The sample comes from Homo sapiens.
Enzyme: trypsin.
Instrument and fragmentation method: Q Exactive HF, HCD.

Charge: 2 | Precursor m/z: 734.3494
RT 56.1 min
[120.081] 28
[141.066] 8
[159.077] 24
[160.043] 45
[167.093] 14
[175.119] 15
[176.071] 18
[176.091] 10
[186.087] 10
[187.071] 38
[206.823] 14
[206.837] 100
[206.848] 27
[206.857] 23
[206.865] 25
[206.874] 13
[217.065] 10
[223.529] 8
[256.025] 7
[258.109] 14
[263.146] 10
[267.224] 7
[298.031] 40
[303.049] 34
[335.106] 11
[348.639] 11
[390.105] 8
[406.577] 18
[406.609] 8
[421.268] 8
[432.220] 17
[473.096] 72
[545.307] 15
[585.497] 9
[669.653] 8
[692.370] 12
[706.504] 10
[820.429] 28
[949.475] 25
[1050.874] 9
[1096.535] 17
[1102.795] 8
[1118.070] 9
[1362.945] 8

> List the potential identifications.
DAANFEQFLQER (confidence 99%)

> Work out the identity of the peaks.
y1 175.119
y3 432.220
y4 545.307
y5 692.370
y6 820.429
y7 949.475
y8 1096.535
b2 187.071
b3 258.109
a2 159.077
immonium F 120.081

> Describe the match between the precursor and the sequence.
Error in ppm: +3.6 (calculated m/z 734.3468).

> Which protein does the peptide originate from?
Large ribosomal subunit protein eL22 (RPL22, P35268), residues 35 to 46.